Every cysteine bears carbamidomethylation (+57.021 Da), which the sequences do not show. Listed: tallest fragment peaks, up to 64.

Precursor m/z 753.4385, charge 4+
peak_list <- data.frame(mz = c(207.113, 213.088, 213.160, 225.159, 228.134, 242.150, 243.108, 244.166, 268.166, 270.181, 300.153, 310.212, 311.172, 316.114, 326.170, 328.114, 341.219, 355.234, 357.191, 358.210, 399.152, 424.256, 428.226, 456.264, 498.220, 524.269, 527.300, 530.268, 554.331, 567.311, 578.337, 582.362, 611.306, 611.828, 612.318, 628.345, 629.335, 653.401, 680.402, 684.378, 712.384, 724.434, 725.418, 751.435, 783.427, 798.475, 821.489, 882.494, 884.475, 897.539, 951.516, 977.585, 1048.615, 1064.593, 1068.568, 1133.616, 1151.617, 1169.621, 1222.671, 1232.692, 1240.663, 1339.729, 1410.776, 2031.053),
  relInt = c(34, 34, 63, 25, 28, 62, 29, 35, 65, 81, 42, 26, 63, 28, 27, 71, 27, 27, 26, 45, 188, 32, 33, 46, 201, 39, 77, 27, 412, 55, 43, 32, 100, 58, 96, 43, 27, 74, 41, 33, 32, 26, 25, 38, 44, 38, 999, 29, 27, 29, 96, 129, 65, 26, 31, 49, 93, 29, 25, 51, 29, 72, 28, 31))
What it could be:
#1 VAVWATPTLETAVAVVGALLAGVPAVPVNPK - firm
Monoisotopic mass: 3009.7267 Da | Explained intensity: 58% | Backbone bonds with an ion: 17 of 30 | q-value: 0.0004 | Stretches of unproven order: V1-V3, P7-E10, V15-L20, G22-V23, P27-V28, P30-K31
Peak identities: 244.17: y2 +PK; 358.21: y3 +N; 554.33: y5 +PV; 653.40: y6 +V; 724.43: y7 +A; 821.49: y8 +P; 977.59: y10 +GV; 1048.62: y11 +A; 270.18: b3 +VAV; 456.26: b4 +W; 527.30: b5 +A; 628.35: b6 +T; 1068.57: b10; 1169.62: b11 +T; 1240.66: b12 +A; 1339.73: b13 +V; 1410.78: b14 +A; 1151.62: b11-H2O; 228.13: int(VGA); 242.15: int(AVA); 268.17: int(VPA); 311.17: int(PVN); 341.22: int(AVAV); 355.23: int(GALL); 357.19: int(AVW)

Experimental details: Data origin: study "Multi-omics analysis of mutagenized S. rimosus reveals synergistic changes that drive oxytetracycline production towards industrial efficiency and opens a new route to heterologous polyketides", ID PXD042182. The biological source of the sample is Streptomyces rimosus subsp. rimosus. Sample conditions: material: cells. The digesting enzyme was trypsin. Tandem mass spectra were obtained on Q Exactive HF. Multiply charged fragments may be listed at their singly charged m/z, since the data were charge-deconvoluted.